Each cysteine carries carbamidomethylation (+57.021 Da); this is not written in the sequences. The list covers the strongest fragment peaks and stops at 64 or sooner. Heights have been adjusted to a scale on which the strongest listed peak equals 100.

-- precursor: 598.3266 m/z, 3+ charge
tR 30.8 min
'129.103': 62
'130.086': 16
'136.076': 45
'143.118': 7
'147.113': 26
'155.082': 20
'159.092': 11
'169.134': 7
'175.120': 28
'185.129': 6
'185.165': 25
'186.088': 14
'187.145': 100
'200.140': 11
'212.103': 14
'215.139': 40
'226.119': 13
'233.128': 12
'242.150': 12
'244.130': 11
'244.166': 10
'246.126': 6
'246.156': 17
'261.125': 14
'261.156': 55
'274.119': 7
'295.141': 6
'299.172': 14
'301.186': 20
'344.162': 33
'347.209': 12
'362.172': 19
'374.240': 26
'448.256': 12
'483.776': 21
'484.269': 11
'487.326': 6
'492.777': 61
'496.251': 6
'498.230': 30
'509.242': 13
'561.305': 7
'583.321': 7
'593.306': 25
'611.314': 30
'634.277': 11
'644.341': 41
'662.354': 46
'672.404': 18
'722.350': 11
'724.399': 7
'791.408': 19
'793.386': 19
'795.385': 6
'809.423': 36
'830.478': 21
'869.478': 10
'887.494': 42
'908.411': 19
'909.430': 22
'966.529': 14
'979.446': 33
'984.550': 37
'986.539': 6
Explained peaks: 147.113 -> y1, 261.156 -> y2, 374.240 -> y3, 487.326 -> y4, 244.166 -> y4^2, 672.404 -> y6, 830.478 -> y8, 887.494 -> y9, 984.550 -> y10, 492.777 -> y10^2, 200.140 -> b2, 301.186 -> b3, 561.305 -> b5, 662.354 -> b6, 809.423 -> b7, 129.103 -> y1-H2O, 130.086 -> y1-NH3, 244.130 -> y2-NH3, 869.478 -> y9-H2O, 966.529 -> y10-H2O, 483.776 -> y10-H2O^2, 484.269 -> y10-NH3^2, 644.341 -> b6-H2O, 791.408 -> b7-H2O, 155.082 -> int. PG, 186.088 -> int. GQ, 212.103 -> int. PGG, 233.128 -> int. PY-CO, 242.150 -> int. QI, 261.125 -> int. PY, 299.172 -> int. GQI, 344.162 -> int. TPY-H2O, 362.172 -> int. TPY, 498.230 -> int. PGGTGQ, 509.242 -> int. PYTF, 136.076 -> Y immonium
Proposed peptide: KATPYTFPGGTGQIINK
How sure: almost certain
Monoisotopic mass: 1791.9519 Da; Matched intensity: 63%; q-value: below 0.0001; Taxon: Mus musculus; Observed mass: 1791.958 Da

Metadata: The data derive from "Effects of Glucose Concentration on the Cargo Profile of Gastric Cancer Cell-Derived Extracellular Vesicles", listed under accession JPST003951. Sample origin: Mus musculus. EVs isolated from conditioned media of GAN-KP cells; proteins analysed by LC-MS/MS on a Q Exactive and searched against SwissProt Mus musculus. The sample: strain: GAN-KP gastric cancer cells; material: extracellular vesicles from conditioned medium. Proteins were subjected to digestion with trypsin. The mass spectrometer was Q Exactive.